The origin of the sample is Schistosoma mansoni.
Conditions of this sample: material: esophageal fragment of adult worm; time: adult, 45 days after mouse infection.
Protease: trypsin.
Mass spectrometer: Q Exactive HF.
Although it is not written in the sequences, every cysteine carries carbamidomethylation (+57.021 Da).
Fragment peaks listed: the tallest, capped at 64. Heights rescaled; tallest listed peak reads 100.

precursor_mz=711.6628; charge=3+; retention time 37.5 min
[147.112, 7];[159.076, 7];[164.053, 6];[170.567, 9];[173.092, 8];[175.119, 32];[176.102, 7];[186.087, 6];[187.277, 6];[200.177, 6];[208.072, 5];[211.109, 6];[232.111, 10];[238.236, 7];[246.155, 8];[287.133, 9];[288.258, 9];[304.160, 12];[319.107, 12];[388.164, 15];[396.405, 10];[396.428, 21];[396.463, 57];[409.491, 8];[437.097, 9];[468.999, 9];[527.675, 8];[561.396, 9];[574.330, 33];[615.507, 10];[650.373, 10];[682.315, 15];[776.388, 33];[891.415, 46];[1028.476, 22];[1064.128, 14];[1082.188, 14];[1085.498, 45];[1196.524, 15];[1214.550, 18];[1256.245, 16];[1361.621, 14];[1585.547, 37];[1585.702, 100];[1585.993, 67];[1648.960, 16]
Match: TGQCVQVFQGHDSDVNSVR
Reliability: 90%
Runners-up: none close
Mods: only the fixed ones | Cleavages seen: 8 of 18 | From protein: Putative guanine nucleotide-binding protein beta 5 (G protein beta5) (G4VGZ9) | Protein positions: 226-244 | Taxon: Schistosoma mansoni
Peak identities: b2 = 159.076, y1 = 175.119, b3 = 287.133, internal QCV = 388.164, y5 = 574.330, y7 = 776.388, y8 = 891.415, y9 = 1028.476, y10 = 1085.498, y11-NH3 = 1196.524